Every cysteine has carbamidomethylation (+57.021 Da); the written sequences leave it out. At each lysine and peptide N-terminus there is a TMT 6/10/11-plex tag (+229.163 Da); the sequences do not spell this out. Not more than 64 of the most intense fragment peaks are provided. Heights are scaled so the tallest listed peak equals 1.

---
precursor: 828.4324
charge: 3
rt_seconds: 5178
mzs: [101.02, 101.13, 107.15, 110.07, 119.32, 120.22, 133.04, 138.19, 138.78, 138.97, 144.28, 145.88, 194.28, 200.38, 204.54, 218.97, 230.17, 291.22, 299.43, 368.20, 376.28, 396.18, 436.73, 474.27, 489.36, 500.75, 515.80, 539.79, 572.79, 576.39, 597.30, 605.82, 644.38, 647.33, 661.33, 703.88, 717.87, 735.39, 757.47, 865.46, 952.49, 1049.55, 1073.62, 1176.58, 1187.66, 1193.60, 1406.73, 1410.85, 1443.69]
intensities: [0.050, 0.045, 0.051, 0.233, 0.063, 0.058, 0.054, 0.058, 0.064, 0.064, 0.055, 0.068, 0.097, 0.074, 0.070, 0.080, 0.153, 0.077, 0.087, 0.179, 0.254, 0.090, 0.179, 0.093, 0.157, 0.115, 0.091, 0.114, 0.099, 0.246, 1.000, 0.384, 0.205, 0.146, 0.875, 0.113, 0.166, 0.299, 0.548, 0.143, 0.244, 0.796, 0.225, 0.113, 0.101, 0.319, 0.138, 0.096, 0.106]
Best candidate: RYADLTEDQLPSCESLK (99%)
Molecular formula: C101[13C]8H177N25[15N]2O36S
Theoretical neutral mass: 2482.2779 Da
Bond coverage: 10 of 16
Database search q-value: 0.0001
Protein: Phosphoglycerate mutase (PGAM1, A0ABI7Y6N8)
Organism: Felis catus
Observed mass: 2482.275 Da
Fragment ions:
133.04 imm(C(cam))
230.17 tag ion
368.20 b4^2+
376.28 y1
489.36 y2
539.79 b7^2+
576.39 y3
597.30 b8^2+
661.33 b9^2+
717.87 b10^2+
735.39 b4
865.46 y5
952.49 y6
1049.55 y7
1176.58 b8-NH3
1193.60 b8

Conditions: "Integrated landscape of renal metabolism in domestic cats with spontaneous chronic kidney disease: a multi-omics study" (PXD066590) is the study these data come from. Sample from Felis catus. Enzyme: trypsin. Instrument used: Orbitrap Fusion Lumos.